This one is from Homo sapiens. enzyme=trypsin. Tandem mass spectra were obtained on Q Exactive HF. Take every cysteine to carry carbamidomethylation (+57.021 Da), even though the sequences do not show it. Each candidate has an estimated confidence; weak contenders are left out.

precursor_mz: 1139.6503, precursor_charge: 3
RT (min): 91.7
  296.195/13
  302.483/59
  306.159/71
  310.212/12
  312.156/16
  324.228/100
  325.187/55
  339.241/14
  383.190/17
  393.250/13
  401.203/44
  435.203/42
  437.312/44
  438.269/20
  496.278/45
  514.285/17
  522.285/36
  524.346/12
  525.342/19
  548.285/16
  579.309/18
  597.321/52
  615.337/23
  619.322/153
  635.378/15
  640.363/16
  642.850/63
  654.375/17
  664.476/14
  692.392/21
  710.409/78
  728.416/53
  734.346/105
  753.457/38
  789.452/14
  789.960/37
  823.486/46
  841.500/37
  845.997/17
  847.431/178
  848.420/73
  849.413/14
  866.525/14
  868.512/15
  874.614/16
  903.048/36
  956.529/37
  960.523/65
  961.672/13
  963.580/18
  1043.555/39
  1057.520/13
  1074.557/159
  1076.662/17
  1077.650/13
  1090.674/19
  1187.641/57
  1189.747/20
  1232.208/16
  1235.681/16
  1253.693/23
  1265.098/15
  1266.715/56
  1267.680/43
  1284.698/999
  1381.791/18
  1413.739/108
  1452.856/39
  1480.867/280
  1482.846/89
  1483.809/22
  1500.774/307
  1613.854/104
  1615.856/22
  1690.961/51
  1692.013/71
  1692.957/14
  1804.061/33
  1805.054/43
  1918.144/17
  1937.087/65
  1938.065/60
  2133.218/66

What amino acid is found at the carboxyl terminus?
Arginine, written R.

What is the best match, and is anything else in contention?
TLADLTLLDSPIKVPLLLSEPINIIDALEMR (0.99)

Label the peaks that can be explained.
306.159 (y2), 310.212 (int. VPL), 324.228 (int. PLL), 325.187 (int. PIN), 383.190 (b4-H2O), 401.203 (b4), 435.203 (y3), 437.312 (int. PLLL), 438.269 (int. PINI), 496.278 (b5-H2O), 514.285 (b5), 524.346 (int. PLLLS), 548.285 (y4), 597.321 (b6-H2O), 615.337 (b6), 619.322 (y5), 642.850 (y11^2+), 710.409 (b7-H2O), 728.416 (b7), 734.346 (y6), 789.452 (b15^2+), 823.486 (b8-H2O), 841.500 (b8), 845.997 (b16^2+), 847.431 (y7), 956.529 (b9), 960.523 (y8), 1043.555 (b10), 1057.520 (y9-NH3), 1074.557 (y9), 1187.641 (y10), 1235.681 (b12-H2O), 1253.693 (b12), 1267.680 (y11-NH3), 1284.698 (y11), 1381.791 (b13), 1413.739 (y12), 1452.856 (a14), 1480.867 (b14), 1482.846 (b28-H2O^2+), 1500.774 (y13), 1613.854 (y14), 1804.061 (b17), 1805.054 (b17 13C), 1937.087 (y17), 2133.218 (b20)

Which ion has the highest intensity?
mz=1284.698; ion=y11; description=the last 11 residues (PINIIDALEMR), charge 1+